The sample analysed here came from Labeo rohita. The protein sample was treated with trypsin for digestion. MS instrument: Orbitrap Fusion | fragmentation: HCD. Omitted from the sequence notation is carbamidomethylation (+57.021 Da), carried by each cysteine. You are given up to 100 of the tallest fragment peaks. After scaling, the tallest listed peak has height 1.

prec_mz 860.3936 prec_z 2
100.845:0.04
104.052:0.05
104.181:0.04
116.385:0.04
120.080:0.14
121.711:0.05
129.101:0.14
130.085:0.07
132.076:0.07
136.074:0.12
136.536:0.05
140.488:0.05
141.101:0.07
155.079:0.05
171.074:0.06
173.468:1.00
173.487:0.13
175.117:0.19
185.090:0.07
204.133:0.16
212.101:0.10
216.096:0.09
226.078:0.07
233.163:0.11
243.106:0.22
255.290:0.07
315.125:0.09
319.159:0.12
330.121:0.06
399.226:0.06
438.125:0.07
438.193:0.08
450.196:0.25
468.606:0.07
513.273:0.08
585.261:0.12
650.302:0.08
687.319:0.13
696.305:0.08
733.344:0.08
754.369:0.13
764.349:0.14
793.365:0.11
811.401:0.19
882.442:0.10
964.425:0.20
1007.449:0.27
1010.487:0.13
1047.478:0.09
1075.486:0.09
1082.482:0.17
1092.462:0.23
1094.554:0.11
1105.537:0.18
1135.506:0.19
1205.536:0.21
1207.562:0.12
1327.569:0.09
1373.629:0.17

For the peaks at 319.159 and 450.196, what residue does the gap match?
The residue matching the gap of 131.037 is methionine (M), residue mass 131.040.

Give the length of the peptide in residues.
Length: 15 residues.

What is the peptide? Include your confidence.
NQDNLQGWNTVMDGK (confidence 0.99)

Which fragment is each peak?
204.133 (y(2) +GK); 319.159 (y(3) +D); 450.196 (y(4) +M); 650.302 (y(6) +TV); 764.349 (y(7) +N); 1007.449 (y(9) +GW); 1135.506 (y(10) +Q); 243.106 (b(2) +NQ); 585.261 (b(5) +DNL); 129.101 (y(1)-H2O); 130.085 (y(1)-NH3); 226.078 (b(2)-NH3); 104.052 (imm M)

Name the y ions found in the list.
y2, y3, y4, y6, y7, y9 and y10.

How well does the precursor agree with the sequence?
Theory gives m/z 860.3914; the error is then +2.6 ppm.

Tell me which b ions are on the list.
b2 and b5.

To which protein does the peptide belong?
UMP-CMP kinase (CMPK1, A0ABQ8MXC7), residues 120 to 134.